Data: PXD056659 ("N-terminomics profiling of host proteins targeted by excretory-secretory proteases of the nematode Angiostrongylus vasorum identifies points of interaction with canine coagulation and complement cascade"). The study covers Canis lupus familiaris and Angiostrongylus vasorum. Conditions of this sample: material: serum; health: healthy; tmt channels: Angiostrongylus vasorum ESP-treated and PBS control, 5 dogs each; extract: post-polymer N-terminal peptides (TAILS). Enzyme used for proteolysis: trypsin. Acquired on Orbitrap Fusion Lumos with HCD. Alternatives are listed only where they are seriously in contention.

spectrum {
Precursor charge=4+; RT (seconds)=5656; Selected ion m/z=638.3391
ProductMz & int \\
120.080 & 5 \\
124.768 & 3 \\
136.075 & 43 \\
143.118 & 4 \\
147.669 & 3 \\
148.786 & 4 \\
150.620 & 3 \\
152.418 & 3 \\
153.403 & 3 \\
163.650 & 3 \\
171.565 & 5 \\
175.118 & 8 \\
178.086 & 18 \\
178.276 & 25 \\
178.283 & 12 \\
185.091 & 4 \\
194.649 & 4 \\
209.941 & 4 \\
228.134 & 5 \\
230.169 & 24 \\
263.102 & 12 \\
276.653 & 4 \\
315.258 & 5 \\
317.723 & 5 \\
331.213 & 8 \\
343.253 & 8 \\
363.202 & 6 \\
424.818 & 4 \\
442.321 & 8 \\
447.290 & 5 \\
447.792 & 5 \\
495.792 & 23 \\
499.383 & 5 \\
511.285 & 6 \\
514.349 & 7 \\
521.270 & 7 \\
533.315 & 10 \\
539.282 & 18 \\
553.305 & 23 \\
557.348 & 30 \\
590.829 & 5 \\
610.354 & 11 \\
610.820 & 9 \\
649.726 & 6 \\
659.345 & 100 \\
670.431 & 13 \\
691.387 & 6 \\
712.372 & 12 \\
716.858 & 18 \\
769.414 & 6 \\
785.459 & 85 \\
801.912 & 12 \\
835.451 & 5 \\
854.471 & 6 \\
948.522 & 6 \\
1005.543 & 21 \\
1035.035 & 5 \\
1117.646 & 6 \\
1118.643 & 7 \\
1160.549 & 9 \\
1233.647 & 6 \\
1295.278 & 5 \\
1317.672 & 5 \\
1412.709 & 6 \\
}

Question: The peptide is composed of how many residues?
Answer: Residue count: 18.

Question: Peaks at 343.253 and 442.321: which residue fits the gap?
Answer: Taking the difference yields 99.068, in agreement with valine (V), residue mass 99.068.

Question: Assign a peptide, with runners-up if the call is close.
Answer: (tmt)-IVDIDYGLDPDDTLDEK(tmt)R
Match confidence: 0.99

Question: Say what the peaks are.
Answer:
m/z 136.075: immonium Y
m/z 175.118: y1
m/z 230.169: intact tag
m/z 315.258: a1
m/z 331.213: y3++
m/z 343.253: b1
m/z 442.321: b2
m/z 495.792: y6++
m/z 553.305: y7++
m/z 557.348: b3
m/z 610.820: y8++
m/z 659.345: y9++
m/z 670.431: b4
m/z 716.858: y10++
m/z 785.459: b5
m/z 801.912: y12++
m/z 948.522: b6
m/z 1005.543: b7
m/z 1233.647: b9
m/z 1317.672: y9

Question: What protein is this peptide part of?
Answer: Transthyretin-like family protein (A0A0K0DMY2, Angiostrongylus cantonensis), residues 46 to 63; the same sequence is also encoded elsewhere (other genes: 1).

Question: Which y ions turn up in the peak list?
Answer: y1, y3, y6, y7, y8, y9, y10 and y12.